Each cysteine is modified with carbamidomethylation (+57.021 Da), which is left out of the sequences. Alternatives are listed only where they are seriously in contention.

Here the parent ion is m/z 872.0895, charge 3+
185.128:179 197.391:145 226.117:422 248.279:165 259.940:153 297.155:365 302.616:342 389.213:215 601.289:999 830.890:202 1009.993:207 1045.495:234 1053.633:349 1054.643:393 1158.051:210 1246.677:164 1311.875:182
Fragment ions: 389.213 = y3; 601.289 = y5; 830.890 = y14(2+); 1009.993 = y18(2+); 1045.495 = y19(2+); 1158.051 = y21(2+); 185.128 = b2; 226.117 = internal PQ; 297.155 = internal PQA
Possible sequences: {"ALDPQASVATPLKEQDSFDPDNQK": "90%"}
Modified residues: none
Elemental formula: C112H176N30O42
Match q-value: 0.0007
Protein: Nuclear pore protein (ASPBRDRAFT_35918, A0A1L9UYV9)
Measured neutral mass: 2613.247 Da
Residues the ladder does not order: A1-L2, P4-Q5, S7-T10, P11-D19, P20-D21, N22-K24

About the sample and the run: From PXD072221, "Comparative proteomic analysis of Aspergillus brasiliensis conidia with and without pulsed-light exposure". Sampled organism(s): Aspergillus brasiliensis CBS 101740. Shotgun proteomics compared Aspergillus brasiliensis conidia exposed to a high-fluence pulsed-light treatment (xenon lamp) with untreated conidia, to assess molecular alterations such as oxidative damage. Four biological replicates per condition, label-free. Recorded for this sample: strain: CBS 101740; material: conidia; treatment: untreated control; dose: 0 J/cm2. The digesting enzyme was trypsin. Acquired on Q Exactive HF.